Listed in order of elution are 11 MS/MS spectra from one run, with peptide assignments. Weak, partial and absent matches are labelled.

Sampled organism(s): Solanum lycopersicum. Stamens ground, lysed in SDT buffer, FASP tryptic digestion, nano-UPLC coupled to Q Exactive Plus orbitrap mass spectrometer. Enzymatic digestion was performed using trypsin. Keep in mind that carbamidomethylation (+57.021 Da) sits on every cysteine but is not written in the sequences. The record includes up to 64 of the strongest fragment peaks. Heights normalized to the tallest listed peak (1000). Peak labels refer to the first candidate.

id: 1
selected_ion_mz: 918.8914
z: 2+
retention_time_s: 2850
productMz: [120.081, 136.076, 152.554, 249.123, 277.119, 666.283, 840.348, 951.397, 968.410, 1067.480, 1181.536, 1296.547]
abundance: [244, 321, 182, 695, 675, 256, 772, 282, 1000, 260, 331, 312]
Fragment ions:
| m/z | ion |
|---|---|
| 666.283 | y6 |
| 840.348 | y8 +SS |
| 968.410 | y9 +Q |
| 1067.480 | y10 +V |
| 1181.536 | y11 +N |
| 1296.547 | y12 +D |
| 277.119 | b2 +FE |
| 249.123 | a2 |
| 120.081 | Imm-F |
| 136.076 | Imm-Y |
Candidates: {"FEYTDNVQSSEMSSGR": 0.90}
PTMs: none
Elemental formula: C75H113N21O31S
Explained intensity: 91%
Backbone bonds with an ion: 7 of 15
Protein match: Arf-GAP domain-containing protein (LOC101261344, A0A3Q7HGM9)
Stretches of unproven order: F1-E2, Y3-T4, E11-R16

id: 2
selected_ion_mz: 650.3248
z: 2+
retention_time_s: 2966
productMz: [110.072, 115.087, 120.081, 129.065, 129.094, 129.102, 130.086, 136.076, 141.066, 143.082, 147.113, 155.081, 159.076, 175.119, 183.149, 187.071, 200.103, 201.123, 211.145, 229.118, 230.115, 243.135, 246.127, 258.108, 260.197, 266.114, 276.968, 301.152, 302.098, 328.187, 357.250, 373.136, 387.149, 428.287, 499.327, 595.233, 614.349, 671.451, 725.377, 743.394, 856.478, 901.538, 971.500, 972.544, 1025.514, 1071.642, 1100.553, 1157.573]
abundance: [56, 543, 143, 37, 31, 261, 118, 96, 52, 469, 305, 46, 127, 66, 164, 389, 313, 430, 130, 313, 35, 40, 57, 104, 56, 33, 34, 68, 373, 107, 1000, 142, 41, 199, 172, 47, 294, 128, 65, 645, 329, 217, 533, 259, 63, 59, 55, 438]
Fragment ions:
| m/z | ion |
|---|---|
| 147.113 | y1 +K |
| 260.197 | y2 +L |
| 357.250 | y3 +P |
| 428.287 | y4 +A |
| 499.327 | y5 +A |
| 614.349 | y6 +D |
| 743.394 | y7 +E |
| 856.478 | y8 +I |
| 971.500 | y9 +D |
| 1100.553 | y10 +E |
| 1157.573 | y11 +G |
| 143.082 | b2 +AA |
| 200.103 | b3 +G |
| 129.102 | y1-H2O |
| 130.086 | y1-NH3 |
| 725.377 | y7-H2O |
| 115.087 | a2 |
| 129.065 | internal AG |
| 159.076 | internal GE-CO |
| 183.149 | internal PL-CO |
| 187.071 | internal GE |
| 201.123 | internal DI-CO |
| 211.145 | internal PL |
| 229.118 | internal DI |
| 243.135 | internal IE |
| 258.108 | internal AGE |
| 302.098 | internal GED |
| 373.136 | internal AGED |
| 387.149 | internal EDAA |
Candidates: {"AAGEDIEDAAPLK": 0.99}
PTMs: none
Elemental formula: C55H90N14O22
Explained intensity: 84%
Backbone bonds with an ion: 11 of 12
Stretches of unproven order: none

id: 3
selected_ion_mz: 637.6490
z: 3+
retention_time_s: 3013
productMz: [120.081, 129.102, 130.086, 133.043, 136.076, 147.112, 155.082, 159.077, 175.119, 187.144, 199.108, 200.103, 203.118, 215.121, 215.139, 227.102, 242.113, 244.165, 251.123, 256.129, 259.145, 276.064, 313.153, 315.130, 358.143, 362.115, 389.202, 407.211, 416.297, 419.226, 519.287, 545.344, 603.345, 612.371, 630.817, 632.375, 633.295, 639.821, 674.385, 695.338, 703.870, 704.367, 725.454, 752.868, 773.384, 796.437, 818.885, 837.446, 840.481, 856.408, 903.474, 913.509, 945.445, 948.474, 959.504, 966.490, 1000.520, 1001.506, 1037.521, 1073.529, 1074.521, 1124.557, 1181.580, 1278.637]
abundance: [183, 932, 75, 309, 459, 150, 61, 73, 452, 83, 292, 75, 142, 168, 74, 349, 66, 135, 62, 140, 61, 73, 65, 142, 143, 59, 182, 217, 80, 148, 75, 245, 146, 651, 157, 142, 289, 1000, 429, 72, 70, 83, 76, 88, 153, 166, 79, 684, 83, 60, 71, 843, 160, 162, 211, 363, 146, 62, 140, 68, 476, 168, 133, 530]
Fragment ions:
| m/z | ion |
|---|---|
| 175.119 | y1 +R |
| 416.297 | y3 +LK |
| 545.344 | y4 +E |
| 674.385 | y5 +E |
| 837.446 | y6 +Y |
| 419.226 | y6^2 |
| 966.490 | y7 +E |
| 1037.521 | y8 +A |
| 1124.557 | y9 +S |
| 1181.580 | y10 +G |
| 1278.637 | y11 +P |
| 639.821 | y11^2 |
| 752.868 | y13^2 +PE |
| 407.211 | b3 +KFM |
| 945.445 | b9 |
| 948.474 | y7-H2O |
| 630.817 | y11-H2O^2 |
| 695.338 | y12-H2O^2 |
| 259.145 | b2-NH3 |
| 389.202 | b3-H2O |
| 856.408 | b8-H2O |
| 155.082 | internal PG |
| 159.077 | internal SA |
| 199.108 | internal PE-CO |
| 227.102 | internal PE |
| 242.113 | internal PGS |
| 313.153 | internal PGSA |
| 358.143 | internal MPE |
| 120.081 | Imm-F |
| 136.076 | Imm-Y |
Candidates: {"KFMPEPGSAEYEELKR": 0.99}
PTMs: none
Elemental formula: C85H131N21O27S
Explained intensity: 53%
Backbone bonds with an ion: 11 of 15
Stretches of unproven order: K1-M3, P4-E5, L14-K15

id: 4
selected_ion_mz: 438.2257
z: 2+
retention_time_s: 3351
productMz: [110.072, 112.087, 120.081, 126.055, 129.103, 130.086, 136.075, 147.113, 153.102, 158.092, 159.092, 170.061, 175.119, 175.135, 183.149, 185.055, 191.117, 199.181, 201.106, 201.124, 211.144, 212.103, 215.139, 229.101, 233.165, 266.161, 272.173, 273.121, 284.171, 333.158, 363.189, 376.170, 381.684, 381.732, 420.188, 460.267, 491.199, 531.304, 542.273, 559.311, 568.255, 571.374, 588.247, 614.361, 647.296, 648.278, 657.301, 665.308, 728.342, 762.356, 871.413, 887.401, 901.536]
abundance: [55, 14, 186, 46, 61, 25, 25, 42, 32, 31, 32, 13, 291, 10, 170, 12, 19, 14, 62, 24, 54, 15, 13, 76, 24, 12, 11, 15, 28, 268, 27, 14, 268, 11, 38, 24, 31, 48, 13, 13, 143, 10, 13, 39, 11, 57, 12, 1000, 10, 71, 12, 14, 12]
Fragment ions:
| m/z | ion |
|---|---|
| 175.119 | y1 +R |
| 568.255 | y4 +MFD |
| 665.308 | y5 +P |
| 333.158 | y5^2 |
| 762.356 | y6 +P |
| 381.684 | y6^2 |
| 211.144 | b2 +LP |
| 158.092 | y1-NH3 |
| 273.121 | y2-NH3 |
| 420.188 | y3-NH3 |
| 647.296 | y5-H2O |
| 648.278 | y5-NH3 |
| 183.149 | a2 |
| 201.106 | internal PM-CO |
| 229.101 | internal PM |
| 376.170 | internal PMF |
| 491.199 | internal PMFD |
| 588.247 | internal PPMFD |
| 112.087 | Imm-R-NH3 |
| 120.081 | Imm-F |
Candidates: {"LPPMFDR": 0.50, "IPPMFDR": 0.45}

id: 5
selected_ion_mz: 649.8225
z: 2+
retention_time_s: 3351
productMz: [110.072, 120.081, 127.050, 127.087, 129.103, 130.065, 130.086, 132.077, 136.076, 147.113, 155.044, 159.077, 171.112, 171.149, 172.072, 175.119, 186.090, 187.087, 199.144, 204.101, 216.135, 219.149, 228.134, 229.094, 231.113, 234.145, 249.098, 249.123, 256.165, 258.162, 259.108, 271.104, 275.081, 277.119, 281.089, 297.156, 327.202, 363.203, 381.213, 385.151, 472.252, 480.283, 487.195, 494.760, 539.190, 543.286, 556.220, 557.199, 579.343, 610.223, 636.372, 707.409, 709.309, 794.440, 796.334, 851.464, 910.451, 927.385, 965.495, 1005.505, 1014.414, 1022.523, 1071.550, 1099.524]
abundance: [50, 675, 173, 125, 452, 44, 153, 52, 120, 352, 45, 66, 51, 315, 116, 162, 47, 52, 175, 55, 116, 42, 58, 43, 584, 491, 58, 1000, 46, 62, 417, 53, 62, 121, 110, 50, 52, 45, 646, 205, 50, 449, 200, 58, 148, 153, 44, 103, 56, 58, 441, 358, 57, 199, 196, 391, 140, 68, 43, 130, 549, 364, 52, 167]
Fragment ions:
| m/z | ion |
|---|---|
| 147.113 | y1 +K |
| 234.145 | y2 +S |
| 381.213 | y3 +F |
| 480.283 | y4 +V |
| 579.343 | y5 +V |
| 636.372 | y6 +G |
| 707.409 | y7 +A |
| 794.440 | y8 +S |
| 851.464 | y9 +G |
| 965.495 | y10 +N |
| 1022.523 | y11 +G |
| 277.119 | b2 +EF |
| 129.103 | y1-H2O |
| 130.086 | y1-NH3 |
| 216.135 | y2-H2O |
| 363.203 | y3-H2O |
| 1005.505 | y11-NH3 |
| 259.108 | b2-H2O |
| 487.195 | b5-H2O |
| 249.123 | a2 |
| 159.077 | internal SA |
| 171.149 | internal VV-CO |
| 172.072 | internal GN |
| 199.144 | internal VV |
| 228.134 | internal AGV |
| 229.094 | internal GNG |
| 256.165 | internal GVV |
| 327.202 | internal AGVV |
| 120.081 | Imm-F |
Candidates: {"EFGNGSAGVVFSK": 0.99}
PTMs: none
Elemental formula: C58H87N15O19
Explained intensity: 66%
Backbone bonds with an ion: 11 of 12
Protein match: Ribosomal eL28/Mak16 domain-containing protein (LOC101250778, A0A3Q7JA54)
Stretches of unproven order: E1-F2

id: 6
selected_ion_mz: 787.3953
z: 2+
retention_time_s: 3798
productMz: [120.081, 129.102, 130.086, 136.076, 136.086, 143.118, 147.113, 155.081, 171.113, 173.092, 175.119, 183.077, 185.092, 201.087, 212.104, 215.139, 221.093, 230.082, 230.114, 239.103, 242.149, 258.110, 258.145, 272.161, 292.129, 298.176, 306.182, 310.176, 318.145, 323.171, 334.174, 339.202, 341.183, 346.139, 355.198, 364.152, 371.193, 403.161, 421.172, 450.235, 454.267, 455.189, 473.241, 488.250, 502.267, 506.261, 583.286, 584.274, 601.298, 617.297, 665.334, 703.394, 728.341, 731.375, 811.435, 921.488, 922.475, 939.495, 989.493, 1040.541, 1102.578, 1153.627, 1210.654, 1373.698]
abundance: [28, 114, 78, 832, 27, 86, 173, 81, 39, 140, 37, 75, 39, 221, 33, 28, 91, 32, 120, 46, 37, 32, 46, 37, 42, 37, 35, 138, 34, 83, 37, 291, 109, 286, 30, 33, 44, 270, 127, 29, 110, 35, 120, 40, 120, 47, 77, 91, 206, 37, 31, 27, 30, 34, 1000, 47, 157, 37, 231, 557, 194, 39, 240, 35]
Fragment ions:
| m/z | ion |
|---|---|
| 147.113 | y1 +K |
| 310.176 | y2 +Y |
| 473.241 | y3 +Y |
| 601.298 | y4 +Q |
| 811.435 | y6 +PI |
| 939.495 | y7 +Q |
| 1040.541 | y8 +T |
| 1153.627 | y9 +I |
| 1210.654 | y10 +G |
| 1373.698 | y11 +Y |
| 201.087 | b2 +EA |
| 364.152 | b3 +Y |
| 421.172 | b4 +G |
| 129.102 | y1-H2O |
| 130.086 | y1-NH3 |
| 583.286 | y4-H2O |
| 584.274 | y4-NH3 |
| 922.475 | y7-NH3 |
| 183.077 | b2-H2O |
| 346.139 | b3-H2O |
| 403.161 | b4-H2O |
| 617.297 | b6-H2O |
| 173.092 | a2 |
| 143.118 | internal GI-CO |
| 171.113 | internal GI |
| 212.104 | internal TQ-H2O |
| 215.139 | internal IT |
| 221.093 | internal YG |
| 230.114 | internal TQ |
| 242.149 | internal IQ |
| 272.161 | internal GIT |
| 292.129 | internal QY |
| 334.174 | internal YGI |
| 339.202 | internal QPI |
| 455.189 | internal QYY |
| 502.267 | internal PIQY |
| 665.334 | internal PIQYY |
| 136.076 | Imm-Y |
Candidates: {"EAYGITQPIQYYK": 0.99}
PTMs: none
Elemental formula: C74H108N16O22
Explained intensity: 80%
Backbone bonds with an ion: 10 of 12
Protein match: Apyrase (LOC101250072, A0A3Q7FT32)
Stretches of unproven order: E1-A2, P8-I9

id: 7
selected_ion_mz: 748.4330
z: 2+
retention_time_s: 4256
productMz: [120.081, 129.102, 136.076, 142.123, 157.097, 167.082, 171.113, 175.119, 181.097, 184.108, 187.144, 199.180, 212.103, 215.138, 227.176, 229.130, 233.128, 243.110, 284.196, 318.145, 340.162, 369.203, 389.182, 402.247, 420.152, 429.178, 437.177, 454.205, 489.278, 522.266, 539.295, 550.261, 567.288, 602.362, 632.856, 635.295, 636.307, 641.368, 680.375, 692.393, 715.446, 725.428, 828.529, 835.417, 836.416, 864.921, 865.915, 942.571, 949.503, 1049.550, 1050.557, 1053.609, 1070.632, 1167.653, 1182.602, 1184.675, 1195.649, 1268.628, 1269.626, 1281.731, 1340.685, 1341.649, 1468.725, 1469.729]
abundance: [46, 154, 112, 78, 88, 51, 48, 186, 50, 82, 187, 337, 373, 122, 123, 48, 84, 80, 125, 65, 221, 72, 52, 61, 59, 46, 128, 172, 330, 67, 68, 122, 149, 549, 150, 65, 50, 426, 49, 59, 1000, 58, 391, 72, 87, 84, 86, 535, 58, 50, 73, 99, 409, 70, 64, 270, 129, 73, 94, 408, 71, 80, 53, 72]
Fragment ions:
| m/z | ion |
|---|---|
| 175.119 | y1 +R |
| 402.247 | y3 +NI |
| 489.278 | y4 +S |
| 602.362 | y5 +L |
| 715.446 | y6 +I |
| 828.529 | y7 +I |
| 942.571 | y8 +N |
| 1070.632 | y9 +Q |
| 1184.675 | y10 +N |
| 1281.731 | y11 +P |
| 641.368 | y11^2 |
| 215.138 | b2 +LT |
| 1053.609 | y9-NH3 |
| 1167.653 | y10-NH3 |
| 632.856 | y11-NH3^2 |
| 187.144 | a2 |
| 284.196 | a3 |
| 184.108 | internal PN-CO |
| 199.180 | internal II-CO |
| 212.103 | internal PN |
| 227.176 | internal II |
| 243.110 | internal NQ |
| 340.162 | internal PNQ |
| 454.205 | internal PNQN |
| 567.288 | internal PNQNI |
| 680.375 | internal PNQNII |
Candidates: {"LTPNQNIILSNIR": 0.99}
PTMs: none
Elemental formula: C65H114N20O20
Explained intensity: 71%
Backbone bonds with an ion: 10 of 12
Protein match: assimilatory sulfite reductase (ferredoxin) (sir, H6WYS2)
Stretches of unproven order: L1-T2, N11-I12

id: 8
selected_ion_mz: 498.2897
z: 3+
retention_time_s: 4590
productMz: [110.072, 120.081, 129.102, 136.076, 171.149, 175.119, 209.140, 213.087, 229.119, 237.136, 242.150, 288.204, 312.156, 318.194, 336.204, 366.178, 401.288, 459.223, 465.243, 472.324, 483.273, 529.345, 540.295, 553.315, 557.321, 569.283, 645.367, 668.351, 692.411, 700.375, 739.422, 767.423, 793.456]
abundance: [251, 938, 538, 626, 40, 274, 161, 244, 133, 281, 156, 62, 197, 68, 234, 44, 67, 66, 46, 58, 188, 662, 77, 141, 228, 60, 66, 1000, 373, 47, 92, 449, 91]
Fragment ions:
| m/z | ion |
|---|---|
| 175.119 | y1 +R |
| 288.204 | y2 +I |
| 401.288 | y3 +L |
| 472.324 | y4 +A |
| 529.345 | y5 +G |
| 692.411 | y6 +Y |
| 793.456 | y7 +T |
| 242.150 | internal GAL |
| 312.156 | internal PDV |
| 459.223 | internal PDVF |
| 120.081 | Imm-F |
| 136.076 | Imm-Y |
Candidates: {"LKPDVFTYGALIR": 0.99}
PTMs: none
Elemental formula: C71H113N17O18
Explained intensity: 45%
Backbone bonds with an ion: 7 of 12
Protein match: Pentacotripeptide-repeat region of PRORP domain-containing protein (LOC101250372, A0A3Q7FF92)
Stretches of unproven order: L1-F6

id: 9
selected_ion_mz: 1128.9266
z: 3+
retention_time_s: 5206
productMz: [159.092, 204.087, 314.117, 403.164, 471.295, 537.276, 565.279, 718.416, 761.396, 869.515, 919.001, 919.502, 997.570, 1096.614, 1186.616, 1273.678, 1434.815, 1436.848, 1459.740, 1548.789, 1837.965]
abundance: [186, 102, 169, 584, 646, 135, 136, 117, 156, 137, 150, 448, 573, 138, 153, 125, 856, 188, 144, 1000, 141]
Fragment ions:
| m/z | ion |
|---|---|
| 471.295 | y4 |
| 869.515 | y8 |
| 997.570 | y10 +GA |
| 919.001 | y19^2 |
| 565.279 | b5 |
| 761.396 | b7 +PV |
| 1548.789 | b15 |
| 1186.616 | b12-H2O |
| 1459.740 | b14-H2O |
| 403.164 | internal APSM(ox) |
| 159.092 | Imm-W |
Candidates: {"IDQAHPVGVTSVSWAPSM(ox)APGALVGAGVLEPVQK": 0.60}

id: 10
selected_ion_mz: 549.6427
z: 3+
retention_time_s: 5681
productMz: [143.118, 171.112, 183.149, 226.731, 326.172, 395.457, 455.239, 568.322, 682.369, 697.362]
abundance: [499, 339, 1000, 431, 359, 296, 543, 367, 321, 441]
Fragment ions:
| m/z | ion |
|---|---|
| 455.239 | y4 |
| 568.322 | y5 +I |
| 697.362 | y6 +E |
| 682.369 | y12^2 |
| 171.112 | b2 +GL |
| 143.118 | a2 |
| 326.172 | internal PLD |
Candidates: {"GLLPLDDLIEIGHNK": 0.90}
PTMs: none
Elemental formula: C74H123N19O23
Explained intensity: 62%
Backbone bonds with an ion: 5 of 14
Protein match: Uncharacterized protein (LOC101267040, A0A3Q7HJK6)
Stretches of unproven order: G1-L2, P4-I9, G12-K15

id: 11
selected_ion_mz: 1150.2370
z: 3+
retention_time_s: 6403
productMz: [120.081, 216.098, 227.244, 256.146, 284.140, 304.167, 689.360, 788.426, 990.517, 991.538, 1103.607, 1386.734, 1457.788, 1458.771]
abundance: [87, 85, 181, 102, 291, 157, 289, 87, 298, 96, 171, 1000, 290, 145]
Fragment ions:
| m/z | ion |
|---|---|
| 689.360 | y7 |
| 788.426 | y8 +V |
| 990.517 | y10 +TT |
| 1103.607 | y11 +L |
| 1386.734 | y13 +PW |
| 1457.788 | y14 +A |
| 304.167 | b3 +GVF |
| 216.098 | internal TN |
| 256.146 | internal PW-CO |
| 284.140 | internal PW |
| 120.081 | Imm-F |
Candidates: {"GVFVSSSAGNDGPNGMSVTNLAPWLTTVGAGTIDR": 0.60}